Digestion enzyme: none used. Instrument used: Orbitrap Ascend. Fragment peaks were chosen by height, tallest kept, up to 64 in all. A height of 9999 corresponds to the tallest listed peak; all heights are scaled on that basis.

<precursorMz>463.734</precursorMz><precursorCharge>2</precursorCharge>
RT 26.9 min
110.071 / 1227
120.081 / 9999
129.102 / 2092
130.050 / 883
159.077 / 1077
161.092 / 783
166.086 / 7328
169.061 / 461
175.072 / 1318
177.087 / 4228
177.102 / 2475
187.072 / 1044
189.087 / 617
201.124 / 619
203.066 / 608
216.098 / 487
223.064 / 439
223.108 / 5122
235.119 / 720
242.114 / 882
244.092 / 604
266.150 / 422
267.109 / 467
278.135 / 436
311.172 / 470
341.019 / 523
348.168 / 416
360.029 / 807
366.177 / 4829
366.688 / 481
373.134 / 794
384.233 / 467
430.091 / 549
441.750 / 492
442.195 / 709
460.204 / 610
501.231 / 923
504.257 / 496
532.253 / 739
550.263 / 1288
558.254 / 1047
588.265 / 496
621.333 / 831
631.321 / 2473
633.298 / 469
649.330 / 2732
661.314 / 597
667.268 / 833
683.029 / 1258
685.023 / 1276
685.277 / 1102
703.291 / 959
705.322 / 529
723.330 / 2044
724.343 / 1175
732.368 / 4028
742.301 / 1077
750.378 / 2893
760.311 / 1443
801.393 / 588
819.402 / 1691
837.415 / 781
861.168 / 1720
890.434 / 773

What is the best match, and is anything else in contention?
VEHPSVTSA (near certain, 99%)

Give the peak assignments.
imm H 110.071 | y2-H2O 159.077 | y2 177.087 | a2 201.124 | y3 278.135 | b3-H2O 348.168 | b3 366.177 | b7-H2O^2+ 366.688 | b5-H2O 532.253 | b5 550.263 | a6 621.333 | b6-H2O 631.321 | b6 649.330 | b7-H2O 732.368 | b7 750.378 | b8-H2O 819.402 | b8 837.415
Looks chimeric with: DSKEGGEGF [z=2] - y1 166.086 | b2 203.066 | y2 223.108 | b4 460.204 | b7 703.291 | y7 723.330 | b8 760.311